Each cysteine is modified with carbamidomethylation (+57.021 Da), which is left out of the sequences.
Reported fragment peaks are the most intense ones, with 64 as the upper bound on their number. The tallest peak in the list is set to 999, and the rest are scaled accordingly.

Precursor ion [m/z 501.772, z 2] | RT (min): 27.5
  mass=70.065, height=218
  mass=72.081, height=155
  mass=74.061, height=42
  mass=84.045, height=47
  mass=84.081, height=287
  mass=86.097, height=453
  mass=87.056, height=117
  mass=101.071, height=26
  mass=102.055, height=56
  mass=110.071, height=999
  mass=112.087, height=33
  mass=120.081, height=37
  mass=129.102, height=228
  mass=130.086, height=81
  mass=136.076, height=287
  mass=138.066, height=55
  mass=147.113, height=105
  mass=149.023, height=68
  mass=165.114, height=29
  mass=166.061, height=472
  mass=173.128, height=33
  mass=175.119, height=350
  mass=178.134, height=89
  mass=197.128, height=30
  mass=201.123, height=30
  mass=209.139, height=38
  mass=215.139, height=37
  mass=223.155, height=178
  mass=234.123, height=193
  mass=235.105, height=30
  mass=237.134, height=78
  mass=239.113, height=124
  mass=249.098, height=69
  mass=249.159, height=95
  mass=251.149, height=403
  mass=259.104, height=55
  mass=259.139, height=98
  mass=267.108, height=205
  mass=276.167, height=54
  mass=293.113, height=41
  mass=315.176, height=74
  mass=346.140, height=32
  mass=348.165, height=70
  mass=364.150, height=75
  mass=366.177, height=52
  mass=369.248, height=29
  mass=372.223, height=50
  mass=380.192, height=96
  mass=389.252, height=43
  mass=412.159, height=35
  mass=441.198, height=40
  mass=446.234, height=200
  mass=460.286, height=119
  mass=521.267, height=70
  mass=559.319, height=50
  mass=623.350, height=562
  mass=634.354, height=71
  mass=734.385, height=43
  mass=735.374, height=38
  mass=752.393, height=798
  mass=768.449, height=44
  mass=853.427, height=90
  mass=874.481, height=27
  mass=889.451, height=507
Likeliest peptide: IHEYALTR
Confidence in the match: very high, 99%
Chemical formula: C45H71N13O13; Calculated monoisotopic mass: 1001.5294 Da; Explained intensity: 63%; Cleavages seen: 7 of 7; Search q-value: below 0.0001; From protein: Putative aquaporin-3 (G4V740); Residues whose order the peaks leave open: none
Peak identities: 175.119: y1 | 276.167: y2 | 389.252: y3 | 460.286: y4 | 623.350: y5 | 752.393: y6 | 889.451: y7 | 251.149: b2 | 380.192: b3 | 259.139: y2-NH3 | 372.223: y3-NH3 | 734.385: y6-H2O | 223.155: a2 | 197.128: int. LT-H2O | 215.139: int. LT | 239.113: int. HE-CO | 249.098: int. HE-H2O | 267.108: int. HE | 293.113: int. EY | 346.140: int. EYA-H2O | 364.150: int. EYA | 74.061: imm. T | 84.045: imm. E-H2O | 86.097: imm. L/I | 102.055: imm. E | 110.071: imm. H | 112.087: imm. R-NH3 | 136.076: imm. Y

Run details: Organism: Schistosoma mansoni. The sample: material: male posterior third (back end); time: adult, 45 days after mouse infection; sex: male. Protein cleavage by trypsin.